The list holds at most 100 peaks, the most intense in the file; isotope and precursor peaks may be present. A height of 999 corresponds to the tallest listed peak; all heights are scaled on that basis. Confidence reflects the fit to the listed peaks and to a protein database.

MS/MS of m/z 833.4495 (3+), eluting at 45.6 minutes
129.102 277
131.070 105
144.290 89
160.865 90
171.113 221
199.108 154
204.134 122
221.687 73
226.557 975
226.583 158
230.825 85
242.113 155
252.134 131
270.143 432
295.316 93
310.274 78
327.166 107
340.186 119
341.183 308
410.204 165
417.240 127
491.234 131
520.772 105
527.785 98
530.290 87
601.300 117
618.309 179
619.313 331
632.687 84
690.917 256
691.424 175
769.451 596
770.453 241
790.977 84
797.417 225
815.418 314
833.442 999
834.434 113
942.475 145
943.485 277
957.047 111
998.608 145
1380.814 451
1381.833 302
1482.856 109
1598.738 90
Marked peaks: 204.134 y2; 417.240 y4; 769.451 y8; 998.608 y10; 1380.814 y14; 690.917 y14^2+; 957.047 y20^2+; 199.108 b2; 270.143 b3; 341.183 b4; 129.102 y1-18; 252.134 b3-18; 410.204 b5-18; 171.113 a2; 327.166 int PAAS; 691.424 y14^2+ isotope; 770.453 y8 isotope
Proposed peptides:
1) TPAASSASAATTTPATLTKPVGVNVGK | fairly high
Chemical formula: C107H184N30O38; Precursor error: -4.8 ppm; Intensity explained: 41%; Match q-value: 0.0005; Observed mass: 2497.327 Da; Residues the ladder does not order: T1-P2, S5-A7, S8-T13, P14-L17, T18-K19, P20-V23, N24-V25, G26-K27

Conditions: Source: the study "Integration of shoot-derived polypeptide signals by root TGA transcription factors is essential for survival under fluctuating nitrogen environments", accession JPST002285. Taxon: Arabidopsis thaliana. The study asks how root TGA1 and TGA4 transcription factors integrate shoot-derived nitrogen deficiency signals (CEPD1, CEPD2, CEPDL2) and sufficiency signals (GrxS1-S8) to regulate high-affinity nitrate uptake in Arabidopsis. Proteins were digested with trypsin. Precursors were fragmented using HCD; instrument: Orbitrap Exploris 480.